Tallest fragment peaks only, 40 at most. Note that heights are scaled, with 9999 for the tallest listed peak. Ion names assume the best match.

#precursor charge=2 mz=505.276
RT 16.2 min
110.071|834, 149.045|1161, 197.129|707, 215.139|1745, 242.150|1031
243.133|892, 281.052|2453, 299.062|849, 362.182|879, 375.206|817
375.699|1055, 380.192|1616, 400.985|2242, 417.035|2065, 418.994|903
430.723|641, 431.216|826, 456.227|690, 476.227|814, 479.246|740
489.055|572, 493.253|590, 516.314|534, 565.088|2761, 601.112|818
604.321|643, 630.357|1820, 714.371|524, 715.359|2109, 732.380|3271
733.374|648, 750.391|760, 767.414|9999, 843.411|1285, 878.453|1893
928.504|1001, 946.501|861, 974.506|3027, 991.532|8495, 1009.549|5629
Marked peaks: y4 (516.314) | y5 (630.357) | y6 (767.414) | b2 (243.133) | b3 (380.192) | b6 (750.391) | b6(2+) (375.699) | b7 (878.453) | y2-18 (242.150) | b3-18 (362.182) | b4-18 (476.227) | b5-18 (604.321) | b6-18 (732.380) | b6-17 (733.374) | b7-18(2+) (430.723) | b7-17(2+) (431.216) | a2 (215.139) | prec (1009.549) | imm(H) (110.071)
Likeliest peptide: EIHNKQQL, 0.99
Calculated mass: 1008.5352 Da
Bonds covered: 5 of 7
Taxon: Homo sapiens
Order not shown by the fragments: E1-I2, K5-Q6

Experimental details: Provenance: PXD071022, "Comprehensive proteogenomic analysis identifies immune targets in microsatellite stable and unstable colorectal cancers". Sample origin: Homo sapiens. Experimental condition: material: primary tumor tissue (colon); clinical group: colorectal signet ring cell carcinoma; extract: HLA class I peptides (W6/32 immunoprecipitation). The experiment did not involve protease digestion of the sample. Recorded on Orbitrap Ascend.